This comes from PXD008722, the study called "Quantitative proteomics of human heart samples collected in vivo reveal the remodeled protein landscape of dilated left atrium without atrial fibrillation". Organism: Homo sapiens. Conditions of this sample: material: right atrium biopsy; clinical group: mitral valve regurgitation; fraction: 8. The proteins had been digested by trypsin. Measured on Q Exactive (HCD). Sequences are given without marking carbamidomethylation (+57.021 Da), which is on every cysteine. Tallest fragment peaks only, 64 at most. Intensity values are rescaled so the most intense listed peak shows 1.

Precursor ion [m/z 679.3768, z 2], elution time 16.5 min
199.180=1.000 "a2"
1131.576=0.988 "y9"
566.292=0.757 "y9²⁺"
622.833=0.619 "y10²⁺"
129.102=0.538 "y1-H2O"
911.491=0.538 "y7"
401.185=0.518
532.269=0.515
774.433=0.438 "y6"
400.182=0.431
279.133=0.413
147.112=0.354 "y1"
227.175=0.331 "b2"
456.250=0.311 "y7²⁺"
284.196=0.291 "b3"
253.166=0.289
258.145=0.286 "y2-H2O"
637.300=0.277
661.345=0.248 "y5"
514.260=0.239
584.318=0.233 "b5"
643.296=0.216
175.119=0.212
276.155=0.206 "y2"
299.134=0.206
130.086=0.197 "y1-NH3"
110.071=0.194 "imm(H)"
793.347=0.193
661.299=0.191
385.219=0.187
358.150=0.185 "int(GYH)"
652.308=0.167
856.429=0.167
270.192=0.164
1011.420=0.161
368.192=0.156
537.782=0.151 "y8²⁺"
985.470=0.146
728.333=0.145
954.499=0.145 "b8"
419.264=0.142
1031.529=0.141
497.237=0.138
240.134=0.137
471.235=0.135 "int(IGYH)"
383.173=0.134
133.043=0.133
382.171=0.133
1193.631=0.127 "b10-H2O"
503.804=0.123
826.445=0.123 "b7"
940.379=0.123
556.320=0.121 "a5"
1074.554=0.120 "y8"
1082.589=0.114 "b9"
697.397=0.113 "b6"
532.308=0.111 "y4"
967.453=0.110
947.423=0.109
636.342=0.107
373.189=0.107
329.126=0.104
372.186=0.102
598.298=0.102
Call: IIGYHLEQKEK
Est. probability: 0.99
Elemental formula: C62H100N16O18 | Calculated mass: 1356.7402 Da | Precursor error: -0.8 ppm | Intensity explained: 56% | Bond coverage: 10 of 10 | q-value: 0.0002 | Protein match: Titin (TTN, Q8WZ42) | Position in protein: 25463-25473 | Neutral mass: 1356.739 Da